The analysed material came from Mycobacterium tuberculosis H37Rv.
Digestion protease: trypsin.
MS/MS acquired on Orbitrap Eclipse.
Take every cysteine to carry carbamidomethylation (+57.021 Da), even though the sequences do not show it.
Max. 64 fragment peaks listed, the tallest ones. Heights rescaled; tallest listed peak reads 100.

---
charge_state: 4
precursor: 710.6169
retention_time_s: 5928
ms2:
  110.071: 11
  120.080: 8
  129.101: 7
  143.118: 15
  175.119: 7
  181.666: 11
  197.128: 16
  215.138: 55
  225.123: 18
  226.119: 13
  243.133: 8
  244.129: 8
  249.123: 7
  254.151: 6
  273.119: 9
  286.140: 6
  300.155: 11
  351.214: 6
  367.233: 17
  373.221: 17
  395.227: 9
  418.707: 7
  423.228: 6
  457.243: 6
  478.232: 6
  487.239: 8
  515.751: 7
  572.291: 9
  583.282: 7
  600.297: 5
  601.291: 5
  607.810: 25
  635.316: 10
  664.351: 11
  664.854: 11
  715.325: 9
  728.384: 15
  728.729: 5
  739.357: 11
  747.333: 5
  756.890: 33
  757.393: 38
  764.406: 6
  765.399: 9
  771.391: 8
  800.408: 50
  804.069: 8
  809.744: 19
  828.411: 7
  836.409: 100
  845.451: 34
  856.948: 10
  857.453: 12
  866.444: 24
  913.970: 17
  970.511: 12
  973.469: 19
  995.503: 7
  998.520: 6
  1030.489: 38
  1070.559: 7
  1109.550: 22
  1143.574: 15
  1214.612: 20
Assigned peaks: 175.119 -> y1 +R | 739.357 -> y7 | 836.409 -> y8 +P | 418.707 -> y8++ | 973.469 -> y9 +H | 487.239 -> y9++ | 1030.489 -> y10 +G | 515.751 -> y10++ | 1143.574 -> y11 +L | 572.291 -> y11++ | 1214.612 -> y12 +A | 607.810 -> y12++ | 728.384 -> y15++ +GAI | 800.408 -> y17++ +SG | 856.948 -> y18++ +I | 913.970 -> y19++ +N | 970.511 -> y20++ +L | 809.744 -> y24+++ | 866.444 -> y26+++ +GI | 243.133 -> b2 +EL | 300.155 -> b3 +G | 478.232 -> y9-H2O++ | 225.123 -> b2-H2O | 395.227 -> b4-H2O | 995.503 -> b9-H2O | 1109.550 -> b10-H2O | 215.138 -> a2 | 244.129 -> internal DK | 273.119 -> internal SGGA | 286.140 -> internal GID | 110.071 -> H immonium | 120.080 -> F immonium | 857.453 -> y18++ isotope
What it could be:
  ELGIDEDKLNISGGAIALGHPFGMTGAR - confident, 99%
PTMs: none; Precursor mass error: +1.8 ppm; Explained intensity: 63%; Bonds covered: 15 of 27; Protein: Probable beta-ketoacyl CoA thiolase FadA3 (fadA3, O53422)